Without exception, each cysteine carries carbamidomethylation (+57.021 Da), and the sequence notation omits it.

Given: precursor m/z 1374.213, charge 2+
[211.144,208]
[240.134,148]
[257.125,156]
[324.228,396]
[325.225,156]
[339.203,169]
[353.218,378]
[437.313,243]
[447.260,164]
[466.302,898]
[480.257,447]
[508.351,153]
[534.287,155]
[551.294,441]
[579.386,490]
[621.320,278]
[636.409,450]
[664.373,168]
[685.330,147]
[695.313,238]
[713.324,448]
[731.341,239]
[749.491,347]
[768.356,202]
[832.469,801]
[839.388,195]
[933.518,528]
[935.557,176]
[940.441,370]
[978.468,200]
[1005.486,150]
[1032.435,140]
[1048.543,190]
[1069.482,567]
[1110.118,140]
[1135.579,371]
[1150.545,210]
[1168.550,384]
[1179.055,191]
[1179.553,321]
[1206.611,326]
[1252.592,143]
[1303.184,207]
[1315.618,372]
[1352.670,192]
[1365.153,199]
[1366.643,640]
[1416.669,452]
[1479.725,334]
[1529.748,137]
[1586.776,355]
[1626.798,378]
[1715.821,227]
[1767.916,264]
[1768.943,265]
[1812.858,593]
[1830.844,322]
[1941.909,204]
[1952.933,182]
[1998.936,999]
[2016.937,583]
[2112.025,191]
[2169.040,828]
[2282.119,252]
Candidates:
1. AAPLLIGLGEGEFLCASDTPALAGFTR: 99%
PTMs: only the fixed ones
Calculated monoisotopic mass: 2746.4000 Da
Share of listed intensity explained: 57%
Bonds covered: 20 of 26
Measured neutral mass: 2746.411 Da
Residues the ladder does not order: G11-E12, P20-A21, G24-R27
What each peak is:
480.257 → y4+
551.294 → y5+ +A
664.373 → y6+ +L
832.469 → y8+ +PA
933.518 → y9+ +T
1048.543 → y10+ +D
1135.579 → y11+ +S
1206.611 → y12+ +A
1366.643 → y13+ +C
1479.725 → y14+ +L
1626.798 → y15+ +F
1812.858 → y17+ +GE
1941.909 → y18+ +E
1998.936 → y19+ +G
2112.025 → y20+ +L
2169.040 → y21+ +G
2282.119 → y22+ +I
1303.184 → y25++ +PLL
240.134 → b3+ +AAP
353.218 → b4+ +L
466.302 → b5+ +L
579.386 → b6+ +I
636.409 → b7+ +G
749.491 → b8+ +L
935.557 → b10+ +GE
325.225 → a4+
211.144 → PL internal
324.228 → PLL internal
437.313 → PLLI internal
Probable co-eluting peptide: AGNFGPSVWDEGLTFVETAM[Oxidation]SSGGSVK/2 at m/z 1373.64, with y5+ 447.260, y6+ 534.287, y7+ 621.320, y8+ 768.356, y9+ 839.388, y10+ 940.441, y11+ 1069.482, y12+ 1168.550, y13+ 1315.618, y14+ 1416.669, y15+ 1529.748, y16+ 1586.776, y17+ 1715.821, y18+ 1830.844, y19+ 2016.937

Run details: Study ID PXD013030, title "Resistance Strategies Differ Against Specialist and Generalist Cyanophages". Sample conditions: organism: Synechococcus; treatment: cyanophage infection. The proteins had been digested by trypsin. Spectra from Q Exactive, fragmentation method HCD.